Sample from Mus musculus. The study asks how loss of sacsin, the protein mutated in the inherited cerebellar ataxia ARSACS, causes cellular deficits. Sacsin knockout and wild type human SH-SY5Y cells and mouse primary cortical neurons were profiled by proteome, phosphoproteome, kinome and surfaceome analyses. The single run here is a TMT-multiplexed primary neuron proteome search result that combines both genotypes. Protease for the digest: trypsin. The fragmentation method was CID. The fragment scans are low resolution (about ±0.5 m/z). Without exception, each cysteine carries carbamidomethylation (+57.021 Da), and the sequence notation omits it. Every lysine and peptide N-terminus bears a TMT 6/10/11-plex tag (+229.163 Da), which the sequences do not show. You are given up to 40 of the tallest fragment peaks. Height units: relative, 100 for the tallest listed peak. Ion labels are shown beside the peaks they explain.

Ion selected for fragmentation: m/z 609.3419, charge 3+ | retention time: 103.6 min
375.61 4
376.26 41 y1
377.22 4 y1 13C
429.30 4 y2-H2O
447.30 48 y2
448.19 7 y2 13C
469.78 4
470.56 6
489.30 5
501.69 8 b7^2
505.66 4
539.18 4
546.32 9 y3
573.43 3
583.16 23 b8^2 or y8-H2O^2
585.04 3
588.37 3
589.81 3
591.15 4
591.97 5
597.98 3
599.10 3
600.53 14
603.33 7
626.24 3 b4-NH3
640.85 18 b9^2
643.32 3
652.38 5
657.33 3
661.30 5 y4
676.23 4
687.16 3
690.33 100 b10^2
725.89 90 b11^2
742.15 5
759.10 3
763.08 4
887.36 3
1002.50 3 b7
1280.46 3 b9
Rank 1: TQLAVEMYDVAK
Probability: 0.99
Alternatives: -
Modified residues: only the fixed ones
Calculated mass: 1825.0061 Da
Precursor mass error: -1.2 ppm
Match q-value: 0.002
From protein: RB1-inducible coiled-coil protein 1 (Rb1cc1, Q9ESK9)
Observed mass: 1825.004 Da
Residues whose order the peaks leave open: T1-M7